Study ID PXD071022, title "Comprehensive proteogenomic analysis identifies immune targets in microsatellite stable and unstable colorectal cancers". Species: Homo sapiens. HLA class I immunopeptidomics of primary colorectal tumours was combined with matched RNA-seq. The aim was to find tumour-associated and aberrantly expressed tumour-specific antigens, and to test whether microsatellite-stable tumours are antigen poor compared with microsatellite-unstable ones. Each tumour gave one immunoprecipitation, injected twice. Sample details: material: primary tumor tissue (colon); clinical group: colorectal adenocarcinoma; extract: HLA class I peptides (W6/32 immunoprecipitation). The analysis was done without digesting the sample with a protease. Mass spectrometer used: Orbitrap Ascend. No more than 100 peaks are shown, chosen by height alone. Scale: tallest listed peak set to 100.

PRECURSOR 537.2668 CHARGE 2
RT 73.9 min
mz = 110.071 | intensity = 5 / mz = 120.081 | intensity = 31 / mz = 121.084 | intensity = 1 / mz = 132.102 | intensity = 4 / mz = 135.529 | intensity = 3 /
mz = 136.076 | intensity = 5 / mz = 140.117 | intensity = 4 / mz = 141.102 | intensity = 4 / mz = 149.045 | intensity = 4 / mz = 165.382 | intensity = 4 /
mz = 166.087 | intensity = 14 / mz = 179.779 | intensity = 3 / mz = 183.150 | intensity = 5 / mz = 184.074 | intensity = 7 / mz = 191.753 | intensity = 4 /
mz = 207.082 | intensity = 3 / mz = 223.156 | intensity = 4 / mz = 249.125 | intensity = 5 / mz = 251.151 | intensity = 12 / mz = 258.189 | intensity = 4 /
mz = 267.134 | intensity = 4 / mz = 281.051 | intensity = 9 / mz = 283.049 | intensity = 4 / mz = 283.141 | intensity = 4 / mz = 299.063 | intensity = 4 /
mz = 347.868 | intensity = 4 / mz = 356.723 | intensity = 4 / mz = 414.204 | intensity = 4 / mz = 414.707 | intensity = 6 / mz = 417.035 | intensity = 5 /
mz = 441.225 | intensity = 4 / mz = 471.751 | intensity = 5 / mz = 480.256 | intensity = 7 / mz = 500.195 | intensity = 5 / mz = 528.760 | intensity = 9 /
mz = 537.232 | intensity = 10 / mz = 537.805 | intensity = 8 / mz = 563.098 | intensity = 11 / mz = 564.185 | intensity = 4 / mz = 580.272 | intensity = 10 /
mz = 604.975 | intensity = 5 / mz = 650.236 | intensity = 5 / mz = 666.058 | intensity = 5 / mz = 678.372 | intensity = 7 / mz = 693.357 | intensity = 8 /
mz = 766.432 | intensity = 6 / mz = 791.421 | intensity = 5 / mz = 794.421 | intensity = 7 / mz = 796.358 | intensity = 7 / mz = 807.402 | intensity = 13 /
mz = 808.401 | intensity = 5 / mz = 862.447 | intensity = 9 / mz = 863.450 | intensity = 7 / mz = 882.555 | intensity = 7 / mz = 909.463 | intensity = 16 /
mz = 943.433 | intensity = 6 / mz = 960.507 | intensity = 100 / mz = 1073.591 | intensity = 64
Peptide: LHDVDLNTF
Est. probability: 0.99
Runners-up: none found
PTMs: none; Monoisotopic mass: 1072.5189 Da; Share of listed intensity explained: 21%; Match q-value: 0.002
Peak identities: 166.087 -> y1, 267.134 -> y2, 251.151 -> b2, 580.272 -> b5, 693.357 -> b6, 807.402 -> b7, 249.125 -> y2-H2O, 223.156 -> a2, 110.071 -> immonium H, 120.081 -> immonium F, 121.084 -> immonium F iso1, 808.401 -> b7 iso1